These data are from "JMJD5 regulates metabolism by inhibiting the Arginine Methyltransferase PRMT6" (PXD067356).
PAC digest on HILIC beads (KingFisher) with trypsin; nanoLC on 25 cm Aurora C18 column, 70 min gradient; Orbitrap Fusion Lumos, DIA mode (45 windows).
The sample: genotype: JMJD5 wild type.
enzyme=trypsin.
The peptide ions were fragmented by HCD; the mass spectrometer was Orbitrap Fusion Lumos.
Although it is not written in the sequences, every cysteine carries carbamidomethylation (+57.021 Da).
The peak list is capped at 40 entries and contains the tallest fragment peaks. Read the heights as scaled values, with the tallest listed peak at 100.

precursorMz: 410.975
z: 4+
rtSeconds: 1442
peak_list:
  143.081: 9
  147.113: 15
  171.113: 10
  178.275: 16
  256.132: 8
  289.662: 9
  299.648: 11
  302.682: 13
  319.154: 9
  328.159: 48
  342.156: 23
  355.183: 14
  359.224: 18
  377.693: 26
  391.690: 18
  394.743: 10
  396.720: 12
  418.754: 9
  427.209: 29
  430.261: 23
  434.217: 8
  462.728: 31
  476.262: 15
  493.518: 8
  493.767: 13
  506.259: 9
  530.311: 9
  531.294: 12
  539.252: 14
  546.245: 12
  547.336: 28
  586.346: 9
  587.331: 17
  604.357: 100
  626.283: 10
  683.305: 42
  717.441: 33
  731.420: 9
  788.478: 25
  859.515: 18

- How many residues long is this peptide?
  Number of residues: 15.

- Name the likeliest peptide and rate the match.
  GSMNRHVAAIGPRFK (firm)

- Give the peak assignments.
  internal AA at 143.08, y1 at 147.11, internal VA at 171.11, y5++ at 302.68, b6++ at 342.16, y6++ at 359.22, b7++ at 391.69, y7++ at 394.74, y14++++ at 396.72, b8++ at 427.21, y8++ at 430.26, b9++ at 462.73, y4-NH3 at 530.31, internal MNRH at 539.25, b5 at 546.25, y4 at 547.34, y5-NH3 at 587.33, y5 at 604.36, b6 at 683.31, y6 at 717.44, y7 at 788.48, y8 at 859.52